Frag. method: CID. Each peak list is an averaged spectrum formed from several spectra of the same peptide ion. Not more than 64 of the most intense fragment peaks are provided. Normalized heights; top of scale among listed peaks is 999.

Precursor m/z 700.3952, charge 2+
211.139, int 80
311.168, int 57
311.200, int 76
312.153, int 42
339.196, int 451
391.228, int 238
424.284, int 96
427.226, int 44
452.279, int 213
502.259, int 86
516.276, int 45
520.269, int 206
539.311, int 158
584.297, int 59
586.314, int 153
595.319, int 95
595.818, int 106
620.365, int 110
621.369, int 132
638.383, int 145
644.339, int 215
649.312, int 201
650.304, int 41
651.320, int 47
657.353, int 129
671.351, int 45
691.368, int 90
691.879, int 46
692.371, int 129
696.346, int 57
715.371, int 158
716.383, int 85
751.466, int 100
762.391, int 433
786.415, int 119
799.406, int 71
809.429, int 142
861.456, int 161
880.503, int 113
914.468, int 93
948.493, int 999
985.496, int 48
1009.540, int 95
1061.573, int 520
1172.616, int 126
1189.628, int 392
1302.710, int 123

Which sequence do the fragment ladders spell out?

The precursor appears at m/z 700.3952 with charge 2+; its neutral mass is 1398.776 Da.

Here is the y series, read from the C-terminus and starting from water plus a proton (19.018):
y(n) 391.228: +372.210 = unidentified residues
y(n) 520.269: +129.041 = E
y(n) 649.312: +129.043 = E
y(n) 762.391: +113.079 = L/I
y(n) 861.456: +99.065 = V
y(n) 948.493: +87.037 = S
y(n) 1061.573: +113.080 = L/I
y(n) 1189.628: +128.055 = Q
y(n) 1302.710: +113.082 = L/I
Delta mass, final y ion to intact peptide (MH+): 97.07 = P

For the b series, read from the N-terminus and start from a proton (1.007):
b2 211.139: +210.132 = tentatively L/I + P, order unknown
b3 339.196: +128.057 = Q
b4 452.279: +113.083 = L/I
b5 539.311: +87.032 = S
b6 638.383: +99.072 = V
b7 751.466: +113.083 = L/I
b8 880.503: +129.037 = E
b9 1009.540: +129.037 = E
From the final b ion to the full peptide (MH+, water subtracted): 372.23 = unidentified residues

What the steps support is PLQLSVLEE[372.210]; they leave the rest open. I and L are not distinguished.

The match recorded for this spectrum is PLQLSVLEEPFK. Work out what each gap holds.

The gap of 372.210 is PFK, calculated 372.216.
Its calculated mass is 1398.776 Da, and the precursor gives 1398.776.

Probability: 99%
Explained peaks: 948.493: y8 | 1061.573: y9 | 339.196: b3 | 762.391: y6 | 1189.628: y10 | 391.228: y3 | 452.279: b4 | 520.269: y4 | 649.312: y5 | 861.456: y7 | 539.311: b5 | 586.314: y10-H2O^2+ | 638.383: b6 | 1172.616: y10-NH3 | 1302.710: y11 | 880.503: b8 | 620.365: b6-H2O | 595.818: y10^2+ isotope | 751.466: b7 | 424.284: a4 | 1009.540: b9 | 595.319: y10^2+ | 502.259: y4-H2O | 211.139: b2 | 311.200: a3 | 691.879: p-NH3^2+